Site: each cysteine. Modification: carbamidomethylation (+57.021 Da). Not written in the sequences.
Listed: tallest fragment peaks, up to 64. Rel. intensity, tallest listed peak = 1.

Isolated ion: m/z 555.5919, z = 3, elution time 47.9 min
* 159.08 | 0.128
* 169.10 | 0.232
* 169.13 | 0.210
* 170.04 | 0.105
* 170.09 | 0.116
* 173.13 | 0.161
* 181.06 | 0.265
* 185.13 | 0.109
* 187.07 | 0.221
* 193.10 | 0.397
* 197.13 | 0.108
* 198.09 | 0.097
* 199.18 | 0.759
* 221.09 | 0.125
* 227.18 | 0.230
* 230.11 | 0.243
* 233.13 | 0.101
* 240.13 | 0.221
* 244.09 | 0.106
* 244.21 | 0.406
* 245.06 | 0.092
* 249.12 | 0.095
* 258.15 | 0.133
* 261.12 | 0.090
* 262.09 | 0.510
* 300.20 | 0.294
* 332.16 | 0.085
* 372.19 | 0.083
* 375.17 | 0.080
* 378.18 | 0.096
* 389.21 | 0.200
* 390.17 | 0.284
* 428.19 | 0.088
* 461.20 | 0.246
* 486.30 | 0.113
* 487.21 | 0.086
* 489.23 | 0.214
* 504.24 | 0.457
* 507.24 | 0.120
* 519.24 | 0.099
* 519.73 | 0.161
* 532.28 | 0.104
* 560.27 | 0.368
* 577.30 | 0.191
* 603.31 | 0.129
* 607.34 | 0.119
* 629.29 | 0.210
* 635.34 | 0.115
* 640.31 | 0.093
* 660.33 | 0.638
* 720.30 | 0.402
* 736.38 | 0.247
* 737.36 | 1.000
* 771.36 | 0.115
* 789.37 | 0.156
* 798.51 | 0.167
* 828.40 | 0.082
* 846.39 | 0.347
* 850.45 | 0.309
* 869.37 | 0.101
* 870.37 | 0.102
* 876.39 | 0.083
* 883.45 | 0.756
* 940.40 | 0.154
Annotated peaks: y3 389.21; y4 504.24; y5 603.31; y6 660.33; y7 789.37; y8 846.39; b2 169.10; b3 332.16; b4 461.20; b5 560.27; b6 720.30; b8 876.39; y2-NH3 258.15; y3-NH3 372.19; y4-NH3 487.21; y7-H2O 771.36; a5 532.28; int GEG 244.09; int PYE 390.17; int PYEV 489.23
Best match: APYEVCVGEGVDNQK (99%)
PTMs: only the fixed ones
Chemical formula: C70H109N19O26S
Error: +1.6 ppm
Matched intensity: 32%
Cleavages seen: 11 of 14
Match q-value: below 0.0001
Organism: Entamoeba histolytica
Order not shown by the fragments: A1-P2, N13-K15
Probably mixed in: NM(ox)LPCGLYK, charge 2, m/z 556.27; its peaks: b2 262.09; b3 375.17; y5 640.31; y6 737.36; y7 850.45

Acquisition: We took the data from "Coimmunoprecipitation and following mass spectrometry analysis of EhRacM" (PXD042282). The sample is from Entamoeba histolytica HM-1:IMSS. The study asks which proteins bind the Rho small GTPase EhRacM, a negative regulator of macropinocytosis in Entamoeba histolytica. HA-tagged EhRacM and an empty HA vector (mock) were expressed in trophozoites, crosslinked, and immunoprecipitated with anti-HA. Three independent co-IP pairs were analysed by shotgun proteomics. Recorded for this sample: strain: HM-1:IMSS; material: trophozoites; genotype: HA-EhRacM overexpression; treatment: DSP crosslinking; medium: BIS medium; extract: anti-HA co-immunoprecipitation eluate. Proteins were cut into peptides with trypsin. Instrument | Orbitrap Fusion Lumos.